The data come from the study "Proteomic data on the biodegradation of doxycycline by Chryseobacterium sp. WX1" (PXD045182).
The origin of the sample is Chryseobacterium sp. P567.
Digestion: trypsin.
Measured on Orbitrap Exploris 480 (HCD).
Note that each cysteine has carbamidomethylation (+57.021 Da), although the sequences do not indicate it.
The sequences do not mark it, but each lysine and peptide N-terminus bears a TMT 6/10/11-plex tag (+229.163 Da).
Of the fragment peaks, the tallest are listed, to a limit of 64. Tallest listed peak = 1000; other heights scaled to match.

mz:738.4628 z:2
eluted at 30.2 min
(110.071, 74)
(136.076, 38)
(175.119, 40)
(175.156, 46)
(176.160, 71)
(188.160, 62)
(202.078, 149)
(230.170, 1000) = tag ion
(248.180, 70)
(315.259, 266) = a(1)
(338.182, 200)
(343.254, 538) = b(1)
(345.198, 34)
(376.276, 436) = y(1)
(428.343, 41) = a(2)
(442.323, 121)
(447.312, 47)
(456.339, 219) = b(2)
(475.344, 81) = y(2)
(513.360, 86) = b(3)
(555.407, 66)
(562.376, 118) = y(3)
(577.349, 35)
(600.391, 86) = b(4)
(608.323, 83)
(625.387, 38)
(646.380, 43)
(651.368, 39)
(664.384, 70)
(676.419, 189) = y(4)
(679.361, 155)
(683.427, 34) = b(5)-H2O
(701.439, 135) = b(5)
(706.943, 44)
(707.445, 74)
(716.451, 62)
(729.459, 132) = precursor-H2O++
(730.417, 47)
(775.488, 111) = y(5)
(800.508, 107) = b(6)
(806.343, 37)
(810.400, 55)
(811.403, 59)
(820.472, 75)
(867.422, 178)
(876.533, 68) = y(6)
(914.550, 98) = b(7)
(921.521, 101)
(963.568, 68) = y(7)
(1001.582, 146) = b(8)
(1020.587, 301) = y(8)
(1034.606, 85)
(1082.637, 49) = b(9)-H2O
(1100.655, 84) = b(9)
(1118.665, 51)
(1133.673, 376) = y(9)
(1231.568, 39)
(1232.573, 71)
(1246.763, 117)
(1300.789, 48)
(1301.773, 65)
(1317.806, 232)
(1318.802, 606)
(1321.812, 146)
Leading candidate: LLGSTVNSVK
P(correct): 0.99
Modifications: only the fixed ones
Molecular formula: C60[13C]8H120N14[15N]2O19
Monoisotopic mass: 1474.9125 Da
Error: -1.0 ppm
Share of listed intensity explained: 57%
Backbone bonds with an ion: 9 of 9
Neutral mass: 1474.911 Da
Stretches of unproven order: none